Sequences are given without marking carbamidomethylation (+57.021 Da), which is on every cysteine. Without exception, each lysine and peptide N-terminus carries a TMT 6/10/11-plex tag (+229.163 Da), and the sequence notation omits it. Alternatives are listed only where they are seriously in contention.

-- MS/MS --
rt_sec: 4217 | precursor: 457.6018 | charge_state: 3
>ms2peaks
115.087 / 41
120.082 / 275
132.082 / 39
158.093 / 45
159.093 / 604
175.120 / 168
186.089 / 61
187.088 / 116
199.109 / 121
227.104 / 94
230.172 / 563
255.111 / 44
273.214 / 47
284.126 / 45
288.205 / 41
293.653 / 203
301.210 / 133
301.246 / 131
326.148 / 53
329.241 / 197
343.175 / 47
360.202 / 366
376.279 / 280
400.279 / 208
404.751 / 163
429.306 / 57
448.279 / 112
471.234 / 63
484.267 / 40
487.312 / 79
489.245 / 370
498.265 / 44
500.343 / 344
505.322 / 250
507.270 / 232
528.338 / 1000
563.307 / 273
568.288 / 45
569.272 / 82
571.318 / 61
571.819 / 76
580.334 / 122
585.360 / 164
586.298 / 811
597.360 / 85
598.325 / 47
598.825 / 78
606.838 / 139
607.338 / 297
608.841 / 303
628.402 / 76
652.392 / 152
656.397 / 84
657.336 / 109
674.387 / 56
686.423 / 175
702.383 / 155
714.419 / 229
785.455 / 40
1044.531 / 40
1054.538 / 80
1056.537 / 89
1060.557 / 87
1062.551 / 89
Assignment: AFDRFEK - high
Modifications: only the fixed ones | Molecular formula: C58[13C]8H101N13[15N]2O16 | Error: +5.5 ppm | Cleavages seen: 6 of 6 | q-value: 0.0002 | Neutral mass: 1369.784 Da | Residues whose order the peaks leave open: none
Peak identities: 376.279 is y1+, 505.322 is y2+, 652.392 is y3+, 404.751 is y4++, 301.210 is b1+, 448.279 is b2+, 563.307 is b3+, 498.265 is b6++, 487.312 is y2-H2O+, 702.383 is b4-NH3+, 273.214 is a1+, 120.082 is imm. F, 230.172 is tag ion

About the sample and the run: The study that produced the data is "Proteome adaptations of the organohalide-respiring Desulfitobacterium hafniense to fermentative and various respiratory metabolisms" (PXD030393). The sample derives from Desulfitobacterium hafniense DCB-2. Protein digestion was performed with trypsin. Setup: Orbitrap Fusion Lumos, HCD.